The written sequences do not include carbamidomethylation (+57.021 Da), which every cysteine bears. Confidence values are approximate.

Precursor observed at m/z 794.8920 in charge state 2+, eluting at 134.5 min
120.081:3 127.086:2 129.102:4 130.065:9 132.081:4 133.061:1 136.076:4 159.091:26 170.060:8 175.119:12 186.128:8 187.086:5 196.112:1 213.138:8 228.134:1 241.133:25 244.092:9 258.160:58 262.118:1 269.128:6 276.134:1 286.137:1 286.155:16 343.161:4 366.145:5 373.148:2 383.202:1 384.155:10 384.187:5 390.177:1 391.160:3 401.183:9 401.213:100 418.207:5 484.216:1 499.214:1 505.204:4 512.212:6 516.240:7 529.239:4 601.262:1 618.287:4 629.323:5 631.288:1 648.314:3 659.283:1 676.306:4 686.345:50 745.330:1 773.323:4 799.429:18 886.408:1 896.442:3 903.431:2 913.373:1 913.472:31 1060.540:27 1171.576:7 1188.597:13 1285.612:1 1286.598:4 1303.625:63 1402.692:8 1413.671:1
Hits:
  WVDQFNIGLDPER	confident
Calculated monoisotopic mass: 1587.7682 Da
Bonds covered: 12 of 12
Order not shown by the fragments: none
Labelled peaks:
175.119,y1
401.213,y3
516.240,y4
629.323,y5
686.345,y6
799.429,y7
913.472,y8
1060.540,y9
1188.597,y10
1303.625,y11
1402.692,y12
286.155,b2
401.183,b3
529.239,b4
676.306,b5
903.431,b7
1285.612,b11
383.202,y3-H2O
384.187,y3-NH3
499.214,y4-NH3
896.442,y8-NH3
1171.576,y10-NH3
1286.598,y11-NH3
512.212,b4-NH3
659.283,b5-NH3
773.323,b6-NH3
886.408,b7-NH3
258.160,a2
648.314,a5
228.134,internal NI
244.092,internal DQ
262.118,internal FN
276.134,internal QF
286.137,internal GLD
343.161,internal VDQ
390.177,internal QFN
391.160,internal DQF
505.204,internal DQFN
120.081,F immonium
159.091,W immonium

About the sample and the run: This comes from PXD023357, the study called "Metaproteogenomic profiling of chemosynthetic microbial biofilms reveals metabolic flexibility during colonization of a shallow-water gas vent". Recorded for this sample: organism: microbial mat metagenome (Epsilon- and Gammaproteobacteria); material: filamentous microbial biofilm; setting: shallow-water marine gas vent, about 3 m depth; extract: total protein, Laemmli buffer and urea, in-gel trypsin digest; method: label-free nanoLC-MS/MS, C18, Q Exactive HF, data-dependent acquisition. Protein cleavage by trypsin.